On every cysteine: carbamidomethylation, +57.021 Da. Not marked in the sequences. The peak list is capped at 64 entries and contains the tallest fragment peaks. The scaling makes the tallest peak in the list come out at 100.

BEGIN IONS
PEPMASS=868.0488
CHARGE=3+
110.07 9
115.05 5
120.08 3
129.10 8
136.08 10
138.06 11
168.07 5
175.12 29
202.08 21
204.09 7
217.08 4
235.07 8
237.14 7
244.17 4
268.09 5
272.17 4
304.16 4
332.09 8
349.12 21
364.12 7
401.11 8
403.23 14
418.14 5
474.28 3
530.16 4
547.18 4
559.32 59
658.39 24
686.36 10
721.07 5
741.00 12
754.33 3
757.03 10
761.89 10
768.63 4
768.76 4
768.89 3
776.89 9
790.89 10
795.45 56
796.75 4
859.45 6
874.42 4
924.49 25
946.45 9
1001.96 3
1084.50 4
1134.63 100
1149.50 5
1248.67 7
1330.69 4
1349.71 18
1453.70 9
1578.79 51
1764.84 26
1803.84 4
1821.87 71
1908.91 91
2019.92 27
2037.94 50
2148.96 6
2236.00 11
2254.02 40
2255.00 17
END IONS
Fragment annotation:
m/z 110.07: H immonium
m/z 115.05: int GG
m/z 175.12: y(1)
m/z 202.08: b(2)
m/z 217.08: int SE
m/z 235.07: int M[Oxidation]S
m/z 237.14: int HV
m/z 304.16: y(2)
m/z 332.09: b(3)-NH3
m/z 349.12: b(3)
m/z 364.12: int M[Oxidation]SE
m/z 403.23: y(3)
m/z 418.14: b(4)-H2O
m/z 547.18: b(5)-H2O
m/z 559.32: y(5)
m/z 658.39: y(6)
m/z 795.45: y(7)
m/z 874.42: y(17)-NH3++
m/z 924.49: y(8)
m/z 946.45: y(19)-NH3++
m/z 1134.63: y(10)
m/z 1248.67: y(11)
m/z 1349.71: y(12)
m/z 1578.79: y(15)
m/z 1764.84: y(17)
m/z 1821.87: y(18)
m/z 1908.91: y(19)
m/z 2019.92: y(20)-H2O
m/z 2037.94: y(20)
m/z 2236.00: y(22)-H2O
m/z 2254.02: y(22)
Assignment: SNM[Oxidation]SEESGGEGGDTNPLEHVGVVER
Assignment confidence: 99%
Mods: oxidation on M3 | Calculated mass: 2601.1249 Da | Protein: Sodium stibogluconate resistance protein (Tb07.27E10.660, Q57ZF5) | Residues: 169-193 | Specificity: one end was not made by the enzyme | Order not shown by the fragments: S1-N2, S4-E5, G9-E10, G11-D13, P16-L17, G21-V22

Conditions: Species of origin: Trypanosoma brucei. Conditions of this sample: material: cells; time: bloodstream form. The protease used was trypsin. Measured on Q Exactive. The software merged each recognised isotope cluster into one peak at charge 1.